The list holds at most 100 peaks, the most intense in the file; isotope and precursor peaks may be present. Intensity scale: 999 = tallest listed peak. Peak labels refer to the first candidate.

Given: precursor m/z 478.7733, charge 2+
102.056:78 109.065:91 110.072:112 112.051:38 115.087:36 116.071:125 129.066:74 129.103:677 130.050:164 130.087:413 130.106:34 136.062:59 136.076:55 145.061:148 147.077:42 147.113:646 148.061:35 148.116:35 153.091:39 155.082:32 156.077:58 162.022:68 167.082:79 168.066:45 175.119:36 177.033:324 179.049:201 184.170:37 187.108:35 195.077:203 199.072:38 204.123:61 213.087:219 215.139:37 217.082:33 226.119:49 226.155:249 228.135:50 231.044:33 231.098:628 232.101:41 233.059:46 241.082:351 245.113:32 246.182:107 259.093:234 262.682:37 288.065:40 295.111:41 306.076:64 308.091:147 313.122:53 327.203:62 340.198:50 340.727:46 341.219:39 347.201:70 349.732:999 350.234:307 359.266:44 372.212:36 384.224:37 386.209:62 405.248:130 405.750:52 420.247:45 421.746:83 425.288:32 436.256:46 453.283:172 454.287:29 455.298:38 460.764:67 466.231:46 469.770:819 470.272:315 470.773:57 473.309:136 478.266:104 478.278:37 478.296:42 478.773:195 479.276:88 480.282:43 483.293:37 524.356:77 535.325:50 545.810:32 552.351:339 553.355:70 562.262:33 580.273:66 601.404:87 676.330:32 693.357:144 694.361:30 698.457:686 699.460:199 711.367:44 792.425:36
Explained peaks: y1 147.113 | y2 246.182 | y3 359.266 | y4 473.309 | y5 601.404 | y6 698.457 | y6(2+) 349.732 | b2 259.093 | b6 711.367 | y1-18 129.103 | y1-17 130.087 | y4-18 455.298 | y6-17(2+) 341.219 | y7-18(2+) 405.248 | b2-18 241.082 | b4-18 466.231 | b5-18 580.273 | b6-18 693.357 | b7-18 792.425 | a1 102.056 | a2 231.098 | precursor-18(2+) 469.770 | precursor(2+) 478.773 | int. PK 226.155 | int. NL 228.135 | int. NLV 327.203 | int. PKN 340.198 | int. PKNL 453.283 | int. PKNLV 552.351 | y1-18+i 130.106 | y1+i 148.116 | a2+i 232.101 | y6(2+)+i 350.234 | y7-18(2+)+i 405.750 | int. PKNL+i 454.287 | precursor-18(2+)+i 470.272 | precursor-18(2+)+2i 470.773 | precursor(2+)+i 479.276 | int. PKNLV+i 553.355 | b6-18+i 694.361 | y6+i 699.460
Best hit: EEPKNLVK [very strong]
Theoretical neutral mass: 955.5338 Da; Precursor error: -1.9 ppm; Share of listed intensity explained: 68%; Bond coverage: 6 of 7; Species: Mus musculus; Order taken from the database: none

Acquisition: The sample under study is from Mus musculus. No enzymatic digestion preceded the measurement of these peptides. Dissociation method: HCD.